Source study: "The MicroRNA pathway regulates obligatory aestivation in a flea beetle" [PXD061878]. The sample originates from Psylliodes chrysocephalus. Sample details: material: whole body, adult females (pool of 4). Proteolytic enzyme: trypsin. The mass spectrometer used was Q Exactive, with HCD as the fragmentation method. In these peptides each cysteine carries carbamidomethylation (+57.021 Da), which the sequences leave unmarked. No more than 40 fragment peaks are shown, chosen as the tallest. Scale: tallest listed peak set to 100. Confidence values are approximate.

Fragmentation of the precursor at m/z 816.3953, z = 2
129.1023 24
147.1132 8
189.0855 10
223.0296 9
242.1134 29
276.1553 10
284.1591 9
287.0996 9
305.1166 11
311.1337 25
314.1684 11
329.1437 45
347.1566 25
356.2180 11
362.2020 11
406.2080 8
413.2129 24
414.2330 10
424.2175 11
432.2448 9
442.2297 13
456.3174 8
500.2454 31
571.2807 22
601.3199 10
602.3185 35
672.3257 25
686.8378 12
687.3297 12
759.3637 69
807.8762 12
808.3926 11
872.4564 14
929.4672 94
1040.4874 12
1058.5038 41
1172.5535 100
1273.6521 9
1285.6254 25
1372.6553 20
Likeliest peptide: ASTSLNEGLSTASHEK
Confidence: 99%
Other candidates: n/a
Modified residues: none
Chemical formula: C66H110N20O28
Precursor mass error: -2.3 ppm
Bonds covered: 13 of 15
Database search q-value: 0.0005
Protein: Very long-chain specific acyl-CoA dehydrogenase, mitochondrial (PSYICH_LOCUS4411, A0A9P0CMP5)
Observed mass: 1630.776 Da
Assigned peaks: y11 1172.55 | y9 929.47 | y7 759.36 | b4-H2O 329.14 | y10 1058.50 | y4 500.25 | b3-H2O 242.11 | y6 672.33 | b4 347.16 | y12 1285.63 | y1-H2O 129.10 | y3 413.21 | y5 571.28 | y13 1372.66 | y8 872.46 | b5-H2O 442.23 | prec-NH3^2 807.88 | y13^2 686.84 | y10-H2O 1040.49 | internal ST 189.09 | y2 276.16 | y1 147.11